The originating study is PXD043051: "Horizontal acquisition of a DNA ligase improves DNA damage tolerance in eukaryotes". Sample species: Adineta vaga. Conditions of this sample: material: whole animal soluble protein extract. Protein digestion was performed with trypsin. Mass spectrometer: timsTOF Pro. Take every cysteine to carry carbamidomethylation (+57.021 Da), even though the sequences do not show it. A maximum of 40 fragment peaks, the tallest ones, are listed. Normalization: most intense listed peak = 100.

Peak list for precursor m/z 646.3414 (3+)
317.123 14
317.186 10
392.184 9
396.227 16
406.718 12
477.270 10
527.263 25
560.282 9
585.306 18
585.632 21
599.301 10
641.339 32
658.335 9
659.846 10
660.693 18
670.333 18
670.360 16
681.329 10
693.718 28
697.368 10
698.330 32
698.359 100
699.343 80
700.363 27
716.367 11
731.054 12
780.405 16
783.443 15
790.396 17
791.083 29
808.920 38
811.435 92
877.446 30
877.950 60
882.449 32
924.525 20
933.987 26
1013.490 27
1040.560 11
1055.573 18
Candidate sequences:
1. MGQVAPNLAMLIGE[-18.0106]QVGAR (prob. 35%)
Observed mass: 1936.002 Da
Peak annotations: 641.339 y6, 698.359 y7, 811.435 y8, 924.525 y9, 1055.573 y10, 317.123 b3, 698.330 b7, 882.449 b9, 1013.490 b10, 681.329 y7-NH3, 670.333 a7, 527.263 internal PNLAM